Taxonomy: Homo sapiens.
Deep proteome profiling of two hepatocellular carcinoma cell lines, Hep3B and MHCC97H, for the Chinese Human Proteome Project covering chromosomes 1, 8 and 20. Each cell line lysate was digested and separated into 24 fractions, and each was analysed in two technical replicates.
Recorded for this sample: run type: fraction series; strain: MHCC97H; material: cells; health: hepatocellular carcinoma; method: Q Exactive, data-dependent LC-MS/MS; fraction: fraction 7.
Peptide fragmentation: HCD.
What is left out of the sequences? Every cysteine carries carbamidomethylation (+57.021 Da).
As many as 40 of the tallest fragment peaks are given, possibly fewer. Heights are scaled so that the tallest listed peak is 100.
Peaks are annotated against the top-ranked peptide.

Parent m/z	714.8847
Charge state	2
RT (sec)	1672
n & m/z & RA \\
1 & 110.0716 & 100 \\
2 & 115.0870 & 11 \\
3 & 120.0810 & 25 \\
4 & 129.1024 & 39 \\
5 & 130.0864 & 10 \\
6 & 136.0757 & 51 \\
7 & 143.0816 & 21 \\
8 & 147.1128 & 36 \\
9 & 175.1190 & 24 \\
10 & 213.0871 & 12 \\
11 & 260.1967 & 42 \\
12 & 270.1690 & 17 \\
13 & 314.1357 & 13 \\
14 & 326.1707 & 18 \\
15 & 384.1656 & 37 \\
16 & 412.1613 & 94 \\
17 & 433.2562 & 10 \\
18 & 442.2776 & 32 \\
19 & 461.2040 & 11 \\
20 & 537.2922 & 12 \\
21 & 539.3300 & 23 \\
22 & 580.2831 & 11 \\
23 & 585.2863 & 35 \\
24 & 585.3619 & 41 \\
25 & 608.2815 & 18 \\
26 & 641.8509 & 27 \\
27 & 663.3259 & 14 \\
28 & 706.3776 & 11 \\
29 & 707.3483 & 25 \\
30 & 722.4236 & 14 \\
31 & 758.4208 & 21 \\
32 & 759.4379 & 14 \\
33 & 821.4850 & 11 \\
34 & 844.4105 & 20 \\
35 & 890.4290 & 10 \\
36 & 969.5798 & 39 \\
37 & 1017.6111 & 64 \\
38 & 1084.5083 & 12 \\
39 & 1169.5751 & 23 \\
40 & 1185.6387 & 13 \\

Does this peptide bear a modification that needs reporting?
Yes. On the peptide: cyclisation to pyroglutamate on the N-terminus.

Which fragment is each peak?
110.0716: imm(H) | 129.1024: y1-H2O | 130.0864: y1-NH3 | 136.0757: imm(Y) | 147.1128: y1 | 260.1967: y2 | 326.1707: int. PLD | 384.1656: a3 | 412.1613: b3 | 433.2562: int. HPVV | 585.2863: b10++ | 585.3619: y5 | 608.2815: b5 | 706.3776: p-NH3++ | 707.3483: b6 | 722.4236: y6 | 821.4850: y7 | 844.4105: b7 | 1017.6111: y9 | 1169.5751: b10

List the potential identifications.
(pyro)-QYHPVVHPLDLK
Match probability: 99%

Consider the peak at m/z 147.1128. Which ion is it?
Ion y1 is the peak at m/z 147.1128: the last residue (K), charge 1+.

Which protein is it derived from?
Kinetochore-associated protein NSL1 homolog (NSL1, Q96IY1), residues 150 to 161.

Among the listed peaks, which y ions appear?
y1, y2, y5, y6, y7 and y9.